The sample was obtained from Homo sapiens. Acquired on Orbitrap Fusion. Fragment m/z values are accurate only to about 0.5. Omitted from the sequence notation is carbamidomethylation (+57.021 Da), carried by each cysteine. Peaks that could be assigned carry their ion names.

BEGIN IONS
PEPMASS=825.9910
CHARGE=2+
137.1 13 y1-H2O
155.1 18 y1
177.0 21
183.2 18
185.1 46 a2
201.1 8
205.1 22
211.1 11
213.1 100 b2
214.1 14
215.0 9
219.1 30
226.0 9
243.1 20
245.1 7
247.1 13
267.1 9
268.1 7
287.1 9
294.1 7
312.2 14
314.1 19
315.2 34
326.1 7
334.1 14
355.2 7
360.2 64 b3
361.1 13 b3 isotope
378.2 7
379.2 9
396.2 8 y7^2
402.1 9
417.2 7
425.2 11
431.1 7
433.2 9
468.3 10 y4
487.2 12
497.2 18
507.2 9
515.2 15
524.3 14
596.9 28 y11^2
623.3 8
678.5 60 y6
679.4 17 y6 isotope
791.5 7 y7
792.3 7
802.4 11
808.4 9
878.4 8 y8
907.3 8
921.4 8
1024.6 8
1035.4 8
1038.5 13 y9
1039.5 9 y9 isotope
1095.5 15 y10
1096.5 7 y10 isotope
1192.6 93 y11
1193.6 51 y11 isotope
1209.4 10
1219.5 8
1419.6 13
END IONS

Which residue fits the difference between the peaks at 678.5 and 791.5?
Subtraction gives 113.0, which matches the residue mass of leucine or isoleucine (L/I) (113.1).

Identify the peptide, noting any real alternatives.
IVFVPGCSIPLTIVK(+8.01)
Estimated probability: 99%
Lower-ranked matches: nothing close

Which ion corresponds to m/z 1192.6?
The signal at m/z 1192.6 is annotated y11: the last 11 residues (PGCSIPLTIVK), charge 1+.

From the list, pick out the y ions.
y1, y4, y6, y7, y8, y9, y10 and y11.